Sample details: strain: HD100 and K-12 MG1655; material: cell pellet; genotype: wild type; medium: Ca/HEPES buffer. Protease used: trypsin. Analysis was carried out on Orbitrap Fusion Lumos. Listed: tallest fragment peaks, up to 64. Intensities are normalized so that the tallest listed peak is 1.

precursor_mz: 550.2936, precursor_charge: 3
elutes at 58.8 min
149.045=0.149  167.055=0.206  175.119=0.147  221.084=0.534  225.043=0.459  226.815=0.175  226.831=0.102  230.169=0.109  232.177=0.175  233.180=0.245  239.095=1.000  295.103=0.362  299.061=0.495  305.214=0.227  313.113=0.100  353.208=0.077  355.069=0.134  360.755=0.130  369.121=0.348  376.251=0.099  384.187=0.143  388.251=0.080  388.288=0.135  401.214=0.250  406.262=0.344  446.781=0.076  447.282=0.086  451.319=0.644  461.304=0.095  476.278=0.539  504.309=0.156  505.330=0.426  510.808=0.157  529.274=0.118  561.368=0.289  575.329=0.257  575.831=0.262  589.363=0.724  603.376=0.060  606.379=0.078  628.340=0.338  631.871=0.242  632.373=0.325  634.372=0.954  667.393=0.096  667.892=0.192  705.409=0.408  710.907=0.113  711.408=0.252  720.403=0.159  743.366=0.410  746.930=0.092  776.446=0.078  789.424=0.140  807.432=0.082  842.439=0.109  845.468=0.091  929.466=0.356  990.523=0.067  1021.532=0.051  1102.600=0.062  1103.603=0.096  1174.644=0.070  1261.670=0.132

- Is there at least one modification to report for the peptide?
  Yes, namely a TMTpro tag on the N-terminus.

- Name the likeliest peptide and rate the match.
  (tmtpro)-GNLMSVDVQPER [firm, 99%]

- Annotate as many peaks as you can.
  175.119 y1+, 305.214 cleaved tag, 384.187 y3-NH3+, 401.214 y3+, 476.278 b2+, 529.274 y4+, 561.368 a3+, 589.363 b3+, 628.340 y5+, 720.403 b4+, 743.366 y6+, 789.424 b5-H2O+, 807.432 b5+, 842.439 y7+, 929.466 y8+, 1021.532 b7+